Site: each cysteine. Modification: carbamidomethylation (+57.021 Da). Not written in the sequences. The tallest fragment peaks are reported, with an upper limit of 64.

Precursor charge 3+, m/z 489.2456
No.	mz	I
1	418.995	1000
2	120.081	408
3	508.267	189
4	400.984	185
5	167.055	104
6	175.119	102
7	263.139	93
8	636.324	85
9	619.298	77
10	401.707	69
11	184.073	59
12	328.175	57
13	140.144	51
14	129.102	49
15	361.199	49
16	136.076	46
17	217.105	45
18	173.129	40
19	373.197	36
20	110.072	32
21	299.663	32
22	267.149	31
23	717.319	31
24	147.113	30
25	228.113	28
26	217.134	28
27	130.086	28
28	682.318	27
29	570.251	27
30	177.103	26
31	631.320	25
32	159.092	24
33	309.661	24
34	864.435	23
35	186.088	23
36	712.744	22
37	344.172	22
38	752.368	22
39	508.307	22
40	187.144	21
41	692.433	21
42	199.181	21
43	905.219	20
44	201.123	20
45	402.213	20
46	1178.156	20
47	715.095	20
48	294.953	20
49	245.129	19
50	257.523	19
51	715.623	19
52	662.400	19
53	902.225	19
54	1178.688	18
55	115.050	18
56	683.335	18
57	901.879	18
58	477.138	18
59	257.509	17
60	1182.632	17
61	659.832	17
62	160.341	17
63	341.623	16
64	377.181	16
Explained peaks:
120.081,Imm-F
159.092,Imm-W
175.119,y1
217.134,a2
245.129,b2
344.172,y2-NH3
361.199,y2
508.267,y3
570.251,int. PDK(+114.04)D
619.298,y4-NH3
636.324,y4
659.832,y9^2
683.335,int. PDK(+114.04)DI
717.319,b5
864.435,y6
Hits: {"FPDK(+114.04)DIQFWR": "firm, 99%"}
Mods: a diglycine remnant of ubiquitin on K4; Formula: C69H96N18O18; Calculated mass: 1464.7150 Da; Bonds covered: 8 of 9; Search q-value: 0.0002; Stretches of unproven order: D3-K4

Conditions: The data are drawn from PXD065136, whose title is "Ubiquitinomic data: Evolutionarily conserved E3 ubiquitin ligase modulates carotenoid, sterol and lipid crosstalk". Sample species: Phaffia rhodozyma. Experimental condition: strain: CBS 6938; genotype: wild type; material: cells; time: 12 h culture; extract: K-ε-GG ubiquitin remnant peptide enrichment. Protease used: trypsin. Mass spectrometer Q Exactive HF-X, fragmentation HCD.